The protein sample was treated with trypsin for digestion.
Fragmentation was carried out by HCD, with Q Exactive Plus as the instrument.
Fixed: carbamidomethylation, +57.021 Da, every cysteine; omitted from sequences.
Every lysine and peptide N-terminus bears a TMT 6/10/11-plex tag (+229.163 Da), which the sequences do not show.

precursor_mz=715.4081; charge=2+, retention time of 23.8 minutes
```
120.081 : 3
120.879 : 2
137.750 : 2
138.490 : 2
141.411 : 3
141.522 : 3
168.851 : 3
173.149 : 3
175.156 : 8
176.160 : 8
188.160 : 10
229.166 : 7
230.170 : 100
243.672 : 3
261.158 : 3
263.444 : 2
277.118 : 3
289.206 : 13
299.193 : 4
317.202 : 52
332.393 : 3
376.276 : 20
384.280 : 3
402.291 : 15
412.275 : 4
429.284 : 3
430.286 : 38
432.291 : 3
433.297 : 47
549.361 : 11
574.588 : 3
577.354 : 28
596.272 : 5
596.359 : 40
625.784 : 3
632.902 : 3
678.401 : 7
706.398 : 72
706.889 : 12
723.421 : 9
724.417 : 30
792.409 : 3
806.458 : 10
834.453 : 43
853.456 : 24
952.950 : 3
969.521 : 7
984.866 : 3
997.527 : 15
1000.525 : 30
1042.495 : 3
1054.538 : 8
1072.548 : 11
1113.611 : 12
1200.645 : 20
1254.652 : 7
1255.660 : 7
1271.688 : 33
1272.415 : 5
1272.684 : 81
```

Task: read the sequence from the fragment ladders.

The precursor appears at m/z 715.4081 with charge 2+; its neutral mass is 1428.802 Da.

y ions, from the C-terminus, starting at water plus a proton (19.018):
y1 376.276: +357.258 = K(+229.16)
y2 433.297: +57.021 = G
y3 596.359: +163.062 = Y
y4 724.417: +128.058 = Q
y5 853.456: +129.039 = E
y6 1000.525: +147.069 = F
y7 1113.611: +113.086 = L/I
From the final y ion to the full peptide (MH+): 316.20 = S with the terminal +229.16

Here is the b series, read from the N-terminus and starting from a proton (1.007):
b1 317.202: +316.195 = S with the terminal +229.16
b2 430.286: +113.084 = L/I
b3 577.354: +147.068 = F
b4 706.398: +129.044 = E
b5 834.453: +128.055 = Q
b7 1054.538: +220.085 = a gap, perhaps G + Y
From the end of the b ladder to the whole peptide (MH+, less water): 357.26 = K(+229.16)

SLFEQYGK is the matched peptide, and its calculated mass is 1428.802 Da. Caveat: nothing in these steps tells L from I.

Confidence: secure
Assignments: 120.081 [immonium F], 230.170 [cleaved tag], 261.158 [internal LF], 277.118 [internal FE], 289.206 [a1], 317.202 [b1], 376.276 [y1], 402.291 [a2], 412.275 [b2-H2O], 430.286 [b2], 433.297 [y2], 549.361 [a3], 577.354 [b3], 596.359 [y3], 678.401 [a4], 706.398 [b4], 706.889 [prec-NH3(2+)], 724.417 [y4], 806.458 [a5], 834.453 [b5], 853.456 [y5], 1000.525 [y6], 1054.538 [b7], 1113.611 [y7]